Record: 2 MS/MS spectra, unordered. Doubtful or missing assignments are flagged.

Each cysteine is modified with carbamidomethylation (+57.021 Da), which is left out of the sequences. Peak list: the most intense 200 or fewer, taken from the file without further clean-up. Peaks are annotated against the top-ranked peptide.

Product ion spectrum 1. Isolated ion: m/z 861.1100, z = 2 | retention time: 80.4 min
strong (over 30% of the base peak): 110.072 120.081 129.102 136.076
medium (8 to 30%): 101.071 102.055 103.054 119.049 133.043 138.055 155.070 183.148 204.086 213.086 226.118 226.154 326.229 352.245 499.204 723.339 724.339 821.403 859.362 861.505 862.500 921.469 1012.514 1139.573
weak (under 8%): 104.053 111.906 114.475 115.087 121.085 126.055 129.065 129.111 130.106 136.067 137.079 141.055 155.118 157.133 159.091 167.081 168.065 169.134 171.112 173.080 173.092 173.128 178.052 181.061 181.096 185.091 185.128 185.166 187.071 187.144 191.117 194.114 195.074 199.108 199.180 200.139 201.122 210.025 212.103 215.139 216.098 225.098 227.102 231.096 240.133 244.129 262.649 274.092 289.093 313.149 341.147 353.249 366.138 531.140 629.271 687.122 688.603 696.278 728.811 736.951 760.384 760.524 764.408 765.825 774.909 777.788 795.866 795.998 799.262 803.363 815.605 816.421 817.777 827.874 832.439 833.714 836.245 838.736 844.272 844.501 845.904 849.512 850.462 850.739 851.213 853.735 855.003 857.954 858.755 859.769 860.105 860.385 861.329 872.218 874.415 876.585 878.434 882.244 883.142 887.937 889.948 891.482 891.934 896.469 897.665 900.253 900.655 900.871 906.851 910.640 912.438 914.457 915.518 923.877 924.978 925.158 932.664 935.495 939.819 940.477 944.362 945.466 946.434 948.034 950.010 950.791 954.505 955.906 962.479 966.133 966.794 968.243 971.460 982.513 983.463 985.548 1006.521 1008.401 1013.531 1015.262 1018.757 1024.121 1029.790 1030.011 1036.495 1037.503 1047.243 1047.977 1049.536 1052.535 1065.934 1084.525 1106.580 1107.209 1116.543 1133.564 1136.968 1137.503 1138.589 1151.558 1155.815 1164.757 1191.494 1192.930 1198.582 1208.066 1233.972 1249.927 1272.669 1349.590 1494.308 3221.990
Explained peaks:
y8	1155.815
b2 +KP	226.154
y1-H2O	129.102
imm(R)	129.111
y1-H2O isotope	130.106
Peptide matches:
1. KPIKVKKRRRKRK - about even, 60%
Measured neutral mass: 1720.205 Da

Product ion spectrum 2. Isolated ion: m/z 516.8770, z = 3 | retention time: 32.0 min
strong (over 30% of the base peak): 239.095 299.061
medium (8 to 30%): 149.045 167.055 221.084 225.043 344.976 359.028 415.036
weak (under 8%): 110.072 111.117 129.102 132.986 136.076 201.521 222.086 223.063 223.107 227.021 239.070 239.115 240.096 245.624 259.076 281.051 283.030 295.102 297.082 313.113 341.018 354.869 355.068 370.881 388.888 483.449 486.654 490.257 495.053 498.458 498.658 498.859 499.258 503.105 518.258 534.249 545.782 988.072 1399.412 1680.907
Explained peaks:
y2 +DS	221.084
y2 isotope	222.086
Peptide matches:
1. (+42.01)-M(+15.99)AESAESGGPPGAQDS - less likely, 30%
2. MFEPSFCFYTGY - less likely, 25%
3. (+42.01)-MAESAESGGPP(+15.99)GAQDS - less likely, 5%
Measured neutral mass: 1547.609 Da

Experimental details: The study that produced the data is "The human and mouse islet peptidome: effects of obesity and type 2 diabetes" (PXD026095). Species in the dataset: Homo sapiens and Mus musculus. Data were acquired on peptides that had not been treated with a protease. Tandem mass spectra were obtained on Q Exactive by means of HCD fragmentation.